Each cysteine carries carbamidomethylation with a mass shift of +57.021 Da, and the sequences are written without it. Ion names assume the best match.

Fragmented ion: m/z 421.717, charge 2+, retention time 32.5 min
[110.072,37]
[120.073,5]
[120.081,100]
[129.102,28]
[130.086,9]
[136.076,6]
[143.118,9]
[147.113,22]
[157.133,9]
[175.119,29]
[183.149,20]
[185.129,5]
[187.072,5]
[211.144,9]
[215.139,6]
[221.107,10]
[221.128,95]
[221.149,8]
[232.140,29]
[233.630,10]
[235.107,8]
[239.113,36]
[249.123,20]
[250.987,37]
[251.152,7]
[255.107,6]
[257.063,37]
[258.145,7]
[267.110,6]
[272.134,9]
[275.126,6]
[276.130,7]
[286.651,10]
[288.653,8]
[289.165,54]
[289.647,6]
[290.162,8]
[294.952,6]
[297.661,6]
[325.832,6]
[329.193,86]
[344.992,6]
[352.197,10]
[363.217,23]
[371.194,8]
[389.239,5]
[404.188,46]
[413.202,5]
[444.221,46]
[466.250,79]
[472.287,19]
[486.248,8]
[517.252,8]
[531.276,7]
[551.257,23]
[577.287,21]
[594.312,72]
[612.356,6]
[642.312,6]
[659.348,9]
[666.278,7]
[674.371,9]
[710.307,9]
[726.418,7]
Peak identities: 175.12 [y1], 232.14 [y2], 329.19 [y3], 466.25 [y4], 233.63 [y4^2], 594.31 [y5], 297.66 [y5^2], 371.19 [y6^2], 249.12 [b2], 577.29 [y5-NH3], 221.13 [a2], 413.20 [precursor-NH3^2], 110.07 [immonium H], 120.08 [immonium F]
Potential peptides:
  TFQHPGR | 99%
PTMs: none | Molecular formula: C37H55N13O10 | Share of listed intensity explained: 47% | Backbone bonds with an ion: 6 of 6 | From protein: Mediator of RNA polymerase II transcription subunit 1 (MED1, Q15648) | Residues: 397-403 | Organism: Homo sapiens

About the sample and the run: The sample was prepared from Homo sapiens. Precursor fragmentation: HCD.